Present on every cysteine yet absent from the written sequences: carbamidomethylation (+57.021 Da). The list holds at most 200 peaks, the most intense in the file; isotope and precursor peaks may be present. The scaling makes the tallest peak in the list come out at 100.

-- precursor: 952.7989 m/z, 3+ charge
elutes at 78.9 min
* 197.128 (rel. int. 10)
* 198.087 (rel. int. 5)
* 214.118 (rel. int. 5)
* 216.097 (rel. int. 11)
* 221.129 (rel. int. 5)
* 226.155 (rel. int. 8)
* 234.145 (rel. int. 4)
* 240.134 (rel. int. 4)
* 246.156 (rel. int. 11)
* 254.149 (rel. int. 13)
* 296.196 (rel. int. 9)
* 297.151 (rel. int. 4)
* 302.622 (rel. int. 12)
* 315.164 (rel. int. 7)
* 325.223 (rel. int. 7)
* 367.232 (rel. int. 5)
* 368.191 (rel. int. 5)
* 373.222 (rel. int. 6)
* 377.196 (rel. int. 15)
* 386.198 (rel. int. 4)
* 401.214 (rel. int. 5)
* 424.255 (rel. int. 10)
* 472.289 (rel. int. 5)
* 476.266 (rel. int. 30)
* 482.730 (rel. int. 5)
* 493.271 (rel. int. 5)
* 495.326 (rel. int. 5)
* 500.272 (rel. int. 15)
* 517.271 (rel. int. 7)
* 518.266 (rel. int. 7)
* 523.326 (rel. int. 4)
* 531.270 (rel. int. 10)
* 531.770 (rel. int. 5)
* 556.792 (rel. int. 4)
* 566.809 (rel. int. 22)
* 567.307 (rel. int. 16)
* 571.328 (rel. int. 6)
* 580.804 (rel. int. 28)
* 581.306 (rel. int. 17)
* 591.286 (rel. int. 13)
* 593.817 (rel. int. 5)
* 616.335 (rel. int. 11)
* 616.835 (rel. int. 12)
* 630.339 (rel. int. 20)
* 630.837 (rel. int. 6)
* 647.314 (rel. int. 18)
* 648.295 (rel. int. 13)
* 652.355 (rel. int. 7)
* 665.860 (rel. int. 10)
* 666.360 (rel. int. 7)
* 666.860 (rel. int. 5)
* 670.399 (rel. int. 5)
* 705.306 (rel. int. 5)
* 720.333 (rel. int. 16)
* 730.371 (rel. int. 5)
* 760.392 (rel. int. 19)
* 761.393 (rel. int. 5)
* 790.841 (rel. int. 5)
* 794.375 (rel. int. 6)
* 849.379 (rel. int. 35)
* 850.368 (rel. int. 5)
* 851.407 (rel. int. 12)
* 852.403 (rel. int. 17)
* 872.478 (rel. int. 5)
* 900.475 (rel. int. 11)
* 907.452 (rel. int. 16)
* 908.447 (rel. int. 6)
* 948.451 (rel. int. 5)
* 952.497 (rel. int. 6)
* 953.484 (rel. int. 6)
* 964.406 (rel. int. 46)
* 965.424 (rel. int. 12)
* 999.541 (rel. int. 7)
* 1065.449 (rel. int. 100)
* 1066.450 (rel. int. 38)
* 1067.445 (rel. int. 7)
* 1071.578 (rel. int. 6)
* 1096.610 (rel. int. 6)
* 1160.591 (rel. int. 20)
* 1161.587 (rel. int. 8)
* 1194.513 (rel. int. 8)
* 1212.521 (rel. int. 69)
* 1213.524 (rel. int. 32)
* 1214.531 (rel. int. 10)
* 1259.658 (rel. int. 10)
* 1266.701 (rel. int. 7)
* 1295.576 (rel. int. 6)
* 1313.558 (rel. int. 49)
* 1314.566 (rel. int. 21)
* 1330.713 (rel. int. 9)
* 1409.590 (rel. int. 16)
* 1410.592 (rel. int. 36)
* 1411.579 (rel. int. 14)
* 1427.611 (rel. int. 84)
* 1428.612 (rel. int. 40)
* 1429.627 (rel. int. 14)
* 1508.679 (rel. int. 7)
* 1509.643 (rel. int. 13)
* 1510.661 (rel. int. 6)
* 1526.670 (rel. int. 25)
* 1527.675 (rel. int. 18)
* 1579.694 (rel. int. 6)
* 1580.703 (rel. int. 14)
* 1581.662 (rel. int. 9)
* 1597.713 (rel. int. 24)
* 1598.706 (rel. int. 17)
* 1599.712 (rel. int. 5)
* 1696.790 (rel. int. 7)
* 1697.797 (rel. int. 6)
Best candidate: LM(+15.99)KEEIFGPVVAVNTFTDEEDVMAR
Confidence in the match: 99%
Competing matches: none close
Mods: oxidation on M2; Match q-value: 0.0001; Protein: aldehyde dehydrogenase (NAD(+)) (ASPBRDRAFT_33923, A0A1L9U790); Species: Aspergillus brasiliensis; Neutral mass: 2855.375 Da; Order taken from the database: L1-E4, G8-P9, A24-R25
Ions assigned:
197.128  b2-64
198.087  internal NT-18
214.118  internal VN
216.097  internal NT
246.156  y2
254.149  internal GPV
296.196  internal PVV
315.164  internal VNT
325.223  b3-64
367.232  internal PVVA
377.196  y3
476.266  y4
500.272  internal KEEI
518.266  b4
531.270  b9^2
531.770  b9^2 isotope
580.804  b10^2
581.306  b10^2 isotope
591.286  y5
630.339  b11^2
630.837  b11^2 isotope
647.314  b5
648.295  y11-18^2
665.860  b12^2
666.360  b12^2 isotope
666.860  b12^2 2nd isotope
705.306  y12-18^2
720.333  y6
760.392  b6
761.393  b6 isotope
790.841  y14-17^2
849.379  y7
907.452  b7
908.447  b7 isotope
964.406  y8
1065.449  y9
1066.450  y9 isotope
1067.445  y9 2nd isotope
1096.610  b10-64
1160.591  b10
1161.587  b10 isotope
1194.513  y10-18
1212.521  y10
1213.524  y10 isotope
1214.531  y10 2nd isotope
1259.658  b11
1266.701  b12-64
1295.576  y11-18
1313.558  y11
1314.566  y11 isotope
1330.713  b12
1409.590  y12-18
1410.592  y12-17
1427.611  y12
1428.612  y12 isotope
1429.627  y12 2nd isotope
1508.679  y13-18
1509.643  y13-17
1526.670  y13
1527.675  y13 isotope
1579.694  y14-18
1580.703  y14-17
1597.713  y14
1598.706  y14 isotope
1599.712  y14 2nd isotope
1696.790  y15
1697.797  y15 isotope

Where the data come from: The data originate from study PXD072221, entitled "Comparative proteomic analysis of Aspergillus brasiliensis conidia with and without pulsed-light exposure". Organism: Aspergillus brasiliensis CBS 101740. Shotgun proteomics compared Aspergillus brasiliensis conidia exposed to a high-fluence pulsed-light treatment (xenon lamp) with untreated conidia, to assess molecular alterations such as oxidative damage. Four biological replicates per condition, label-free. Sample conditions: strain: CBS 101740; material: conidia; treatment: untreated control; dose: 0 J/cm2. Digestion of the proteins employed trypsin. Acquired on Q Exactive HF.